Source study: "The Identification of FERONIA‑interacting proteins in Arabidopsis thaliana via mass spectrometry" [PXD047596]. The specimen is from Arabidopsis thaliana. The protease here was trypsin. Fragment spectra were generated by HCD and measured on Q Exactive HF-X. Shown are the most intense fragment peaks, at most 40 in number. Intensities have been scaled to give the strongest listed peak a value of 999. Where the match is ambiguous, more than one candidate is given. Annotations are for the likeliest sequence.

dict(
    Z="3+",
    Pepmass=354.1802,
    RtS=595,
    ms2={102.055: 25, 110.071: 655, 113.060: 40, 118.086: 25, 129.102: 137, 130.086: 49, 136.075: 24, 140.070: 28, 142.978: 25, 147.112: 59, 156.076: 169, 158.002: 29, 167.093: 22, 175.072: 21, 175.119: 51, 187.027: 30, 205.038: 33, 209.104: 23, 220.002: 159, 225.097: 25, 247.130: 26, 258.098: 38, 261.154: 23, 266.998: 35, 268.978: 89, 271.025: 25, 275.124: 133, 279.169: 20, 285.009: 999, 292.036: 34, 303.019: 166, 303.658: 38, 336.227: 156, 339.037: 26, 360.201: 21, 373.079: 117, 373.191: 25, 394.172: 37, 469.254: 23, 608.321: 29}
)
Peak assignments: y(1) (147.11); y(5)^2+ (261.15); y(6) (608.32); y(7)^2+ (373.19); y(1)-H2O (129.10); y(1)-NH3 (130.09); imm(H) (110.07)
Top candidate: IDSHSSVSTK, highly likely, 90%
Modified residues: none | Calculated mass: 1059.5197 Da | Explained intensity: 26% | Bonds covered: 4 of 9 | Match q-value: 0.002